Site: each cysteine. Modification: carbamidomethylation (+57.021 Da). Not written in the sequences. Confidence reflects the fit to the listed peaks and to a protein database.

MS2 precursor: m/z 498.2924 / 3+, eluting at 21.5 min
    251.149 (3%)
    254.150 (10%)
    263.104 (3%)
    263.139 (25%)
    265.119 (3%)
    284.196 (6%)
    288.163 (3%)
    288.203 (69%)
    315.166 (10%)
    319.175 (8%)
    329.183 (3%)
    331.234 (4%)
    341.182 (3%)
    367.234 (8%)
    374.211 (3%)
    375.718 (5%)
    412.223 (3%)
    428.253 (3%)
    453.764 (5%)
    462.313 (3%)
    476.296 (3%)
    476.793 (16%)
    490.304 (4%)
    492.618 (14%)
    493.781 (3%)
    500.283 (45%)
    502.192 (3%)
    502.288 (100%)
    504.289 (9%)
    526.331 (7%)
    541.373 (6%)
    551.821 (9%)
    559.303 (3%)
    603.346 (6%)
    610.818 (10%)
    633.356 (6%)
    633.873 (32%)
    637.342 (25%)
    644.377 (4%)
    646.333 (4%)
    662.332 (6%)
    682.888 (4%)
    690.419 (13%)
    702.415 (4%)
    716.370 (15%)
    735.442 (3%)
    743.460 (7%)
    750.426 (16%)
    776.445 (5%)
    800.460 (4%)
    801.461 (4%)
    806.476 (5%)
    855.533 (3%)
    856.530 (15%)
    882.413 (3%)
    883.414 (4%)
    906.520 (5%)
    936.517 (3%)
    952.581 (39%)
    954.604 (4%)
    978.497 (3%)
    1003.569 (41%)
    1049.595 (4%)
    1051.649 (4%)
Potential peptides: {"KVYVPGVLHPDLR": "99%"}
PTMs: none | Calculated mass: 1491.8562 Da | Cleavages seen: 10 of 12 | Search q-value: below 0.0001 | Source protein: Phosphomethylpyrimidine synthase (thiC, Q1D4L3) | Species: Myxococcus xanthus | Neutral mass: 1491.855 Da | Order not fixed by the main ion series: P10-D11, L12-R13
Interpreted peaks:
int(LH): 251.15
int(VPG): 254.15
int(VY): 263.14
y2: 288.20
y5++: 319.18
int(PGVL): 367.23
b3-NH3: 374.21
y6++: 375.72
y8++: 453.76
b4: 490.30
p-NH3+++: 492.62
y4: 500.28
y9++: 502.29
y10++: 551.82
y11++: 633.36
y5: 637.34
b6: 644.38
y12++: 682.89
y6: 750.43
b8: 856.53
y8: 906.52
y9: 1003.57
Likely also present: LLSQVPDKAPIIAK, 3+, precursor 498.31. Ions: y3 331.23, y5 541.37, y8 855.53, y9 952.58, b10 1049.60, y10 1051.65

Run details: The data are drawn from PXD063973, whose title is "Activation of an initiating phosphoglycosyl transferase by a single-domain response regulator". The sample is from Myxococcus xanthus DK 1622. Cells grown exponentially in 1% CTT broth; whole-cell SLS lysis, trypsin digest and DIA, or biotin labelling, streptavidin pull-down and on-bead digest with DDA; nanoLC C18, Orbitrap Exploris 480, HCD. The sample: strain: DK1622 background; material: cells. Enzyme used for proteolysis: trypsin. Instrument: Orbitrap Exploris 480, HCD.